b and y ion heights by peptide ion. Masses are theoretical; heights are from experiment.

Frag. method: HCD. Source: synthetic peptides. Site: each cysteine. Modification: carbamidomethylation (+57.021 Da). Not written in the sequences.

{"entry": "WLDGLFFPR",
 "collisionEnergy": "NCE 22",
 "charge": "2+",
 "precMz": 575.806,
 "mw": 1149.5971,
 "mz_values": [272.172, 300.171, 415.198, 419.240, 472.219, 566.309, 585.303, 679.393, 732.372, 736.414, 851.441, 879.440, 964.525],
 "intensity_values": [54, 37, 8, 12, 6, 36, 9, 5, 5, 19, 100, 3, 15],
 "annotation": ["y2", "b2", "b3", "y3", "b4", "y4", "b5", "y5", "b6", "y6", "y7", "b7", "y8"]}

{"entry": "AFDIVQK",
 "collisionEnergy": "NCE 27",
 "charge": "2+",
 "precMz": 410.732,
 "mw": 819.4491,
 "mz_values": [147.113, 219.113, 275.171, 334.140, 374.240, 447.224, 487.324, 602.351, 749.419],
 "intensity_values": [7, 21, 20, 14, 23, 1, 20, 100, 19],
 "annotation": ["y1", "b2", "y2", "b3", "y3", "b4", "y4", "y5", "y6"]}

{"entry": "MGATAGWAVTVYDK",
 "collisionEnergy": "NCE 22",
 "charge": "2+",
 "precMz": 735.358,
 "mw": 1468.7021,
 "mz_values": [260.106, 361.154, 425.203, 432.191, 524.271, 625.319, 675.292, 724.388, 795.425, 845.397, 981.504, 1038.526, 1109.563, 1210.610],
 "intensity_values": [23, 15, 23, 23, 15, 23, 15, 15, 38, 8, 38, 100, 54, 23],
 "annotation": ["b3", "b4", "y3", "b5", "y4", "y5", "b7", "y6", "y7", "b9", "y8", "y9", "y10", "y11"]}

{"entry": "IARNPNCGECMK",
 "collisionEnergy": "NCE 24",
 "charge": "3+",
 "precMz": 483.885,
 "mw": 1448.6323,
 "mz_values": [147.113, 185.128, 278.153, 333.688, 392.643, 413.703, 438.184, 455.272, 498.191, 567.227, 624.248, 633.263, 666.368, 668.781, 784.279],
 "intensity_values": [15, 7, 4, 30, 11, 5, 12, 31, 17, 13, 43, 47, 11, 100, 40],
 "annotation": ["y1", "b2", "y2", "b6 2+", "y6 2+", "b7 2+", "y3", "b4", "y8 2+", "y4", "y5", "y10 2+", "b6", "y11 2+", "y6"]}

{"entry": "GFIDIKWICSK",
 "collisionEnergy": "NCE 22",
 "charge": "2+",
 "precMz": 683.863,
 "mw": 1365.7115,
 "mz_values": [147.113, 205.097, 234.145, 318.181, 394.175, 433.208, 467.763, 507.260, 525.276, 546.292, 581.818, 655.352, 674.387, 693.339, 821.434, 860.466, 934.518, 973.551, 1049.545, 1133.581, 1162.629, 1220.613],
 "intensity_values": [12, 29, 27, 21, 44, 67, 12, 20, 31, 60, 73, 18, 11, 100, 74, 15, 41, 20, 48, 13, 10, 9],
 "annotation": ["y1", "b2", "y2", "b3", "y3", "b4", "y7 2+", "y4", "y8 2+", "b5", "y9 2+", "y10 2+", "b6", "y5", "y6", "b7", "y7", "b8", "y8", "b9", "y9", "b10"]}

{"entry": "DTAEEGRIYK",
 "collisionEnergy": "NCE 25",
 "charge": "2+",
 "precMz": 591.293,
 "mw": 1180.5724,
 "mz_values": [147.113, 217.082, 288.119, 310.176, 380.167, 383.216, 417.162, 423.260, 436.709, 447.738, 483.256, 518.241, 533.780, 546.204, 579.361, 636.383, 759.327, 765.425, 872.411, 894.468, 965.505, 1035.474],
 "intensity_values": [27, 26, 12, 21, 4, 1, 15, 5, 3, 14, 66, 2, 100, 6, 3, 33, 11, 46, 31, 42, 39, 40],
 "annotation": ["y1", "b2", "b3", "y2", "b7 2+", "y6 2+", "b4", "y3", "b8 2+", "y7 2+", "y8 2+", "b9 2+", "y9 2+", "b5", "y4", "y5", "b7", "y6", "b8", "y7", "y8", "b9"]}

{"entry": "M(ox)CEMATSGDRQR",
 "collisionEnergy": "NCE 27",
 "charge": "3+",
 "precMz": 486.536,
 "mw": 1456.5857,
 "mz_values": [175.119, 230.143, 303.178, 308.073, 316.167, 359.683, 410.207, 437.116, 445.726, 459.279, 511.246, 568.156, 575.767, 655.782],
 "intensity_values": [2, 8, 1, 14, 2, 7, 22, 8, 39, 4, 96, 1, 100, 56],
 "annotation": ["y1", "y3 2+", "y2", "b2", "y5 2+", "y6 2+", "y7 2+", "b3", "y8 2+", "y3", "y9 2+", "b4", "y10 2+", "y11 2+"]}

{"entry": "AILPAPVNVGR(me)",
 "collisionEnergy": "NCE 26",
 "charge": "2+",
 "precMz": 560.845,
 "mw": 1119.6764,
 "mz_values": [185.128, 189.135, 298.213, 328.198, 363.716, 412.243, 459.267, 468.785, 655.389, 726.426, 823.478, 936.562],
 "intensity_values": [39, 2, 15, 32, 4, 96, 2, 47, 39, 8, 100, 5],
 "annotation": ["b2", "y1", "b3", "y6 2+", "y7 2+", "y8 2+", "y4", "y9 2+", "y6", "y7", "y8", "y9"]}

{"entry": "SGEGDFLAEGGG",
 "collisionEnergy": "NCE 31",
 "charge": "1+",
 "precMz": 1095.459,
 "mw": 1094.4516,
 "mz_values": [133.061, 274.103, 319.125, 331.125, 446.152, 503.246, 593.220, 706.304, 777.341, 906.384],
 "intensity_values": [16, 28, 25, 16, 100, 21, 86, 54, 42, 19],
 "annotation": ["y2", "b3", "y4", "b4", "b5", "y6", "b6", "b7", "b8", "b9"]}

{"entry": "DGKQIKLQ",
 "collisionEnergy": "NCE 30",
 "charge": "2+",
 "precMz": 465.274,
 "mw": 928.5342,
 "mz_values": [147.076, 173.056, 260.160, 301.151, 335.698, 379.250, 388.255, 392.240, 407.761, 429.209, 501.340, 542.293, 629.398, 670.388, 757.493, 783.472],
 "intensity_values": [88, 4, 42, 22, 5, 36, 41, 31, 100, 37, 50, 49, 65, 19, 4, 32],
 "annotation": ["y1", "b2", "y2", "b3", "b6 2+", "y6 2+", "y3", "b7 2+", "y7 2+", "b4", "y4", "b5", "y5", "b6", "y6", "b7"]}

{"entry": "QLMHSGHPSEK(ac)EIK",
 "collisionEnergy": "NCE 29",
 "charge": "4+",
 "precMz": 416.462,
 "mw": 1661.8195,
 "mz_values": [147.113, 242.150, 260.197, 280.176, 389.239, 430.886, 436.740, 474.566, 505.269, 512.261, 533.780, 552.748, 559.345, 577.296, 645.826, 688.388, 775.420, 872.472, 1104.489],
 "intensity_values": [82, 3, 64, 4, 18, 23, 100, 12, 6, 7, 3, 67, 22, 26, 21, 25, 48, 53, 14],
 "annotation": ["y1", "b2", "y2", "y4 2+", "y3", "y11 3+", "y7 2+", "y12 3+", "y8 2+", "y13 3+", "y9 2+", "b10 2+", "y4", "y10 2+", "y11 2+", "y5", "y6", "y7", "b10"]}

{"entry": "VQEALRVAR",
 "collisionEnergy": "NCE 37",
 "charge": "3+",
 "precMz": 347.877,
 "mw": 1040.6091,
 "mz_values": [175.119, 228.134, 246.156, 307.708, 343.227, 345.224, 398.737, 407.748, 471.778, 501.326, 614.410, 685.447, 697.399, 814.489],
 "intensity_values": [100, 4, 36, 11, 61, 65, 16, 56, 54, 2, 2, 3, 2, 1],
 "annotation": ["y1", "b2", "y2", "y5 2+", "y6 2+", "y3", "b7 2+", "y7 2+", "y8 2+", "y4", "y5", "y6", "b6", "y7"]}

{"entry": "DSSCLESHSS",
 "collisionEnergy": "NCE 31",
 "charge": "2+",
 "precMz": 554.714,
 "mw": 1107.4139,
 "mz_values": [106.050, 193.082, 203.066, 290.098, 330.141, 410.169, 417.173, 450.129, 453.685, 546.215, 659.299, 819.330, 906.362, 916.346, 1003.379],
 "intensity_values": [8, 12, 41, 5, 27, 27, 42, 8, 24, 81, 100, 56, 54, 3, 9],
 "annotation": ["y1", "y2", "b2", "b3", "y3", "y7 2+", "y4", "b4", "y8 2+", "y5", "y6", "y7", "y8", "b8", "b9"]}

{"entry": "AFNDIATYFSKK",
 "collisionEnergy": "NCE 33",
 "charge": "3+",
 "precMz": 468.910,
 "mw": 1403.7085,
 "mz_values": [147.113, 219.113, 255.158, 275.208, 333.156, 336.689, 362.240, 387.213, 422.732, 448.183, 479.274, 509.308, 536.787, 561.267, 593.809, 632.304, 667.343, 672.372, 773.419, 844.456, 957.540, 1072.567, 1186.610],
 "intensity_values": [15, 40, 4, 21, 5, 7, 43, 8, 9, 24, 10, 55, 11, 5, 19, 2, 6, 40, 54, 100, 23, 11, 2],
 "annotation": ["y1", "b2", "y4 2+", "y2", "b3", "y5 2+", "y3", "y6 2+", "y7 2+", "b4", "y8 2+", "y4", "y9 2+", "b5", "y10 2+", "b6", "y11 2+", "y5", "y6", "y7", "y8", "y9", "y10"]}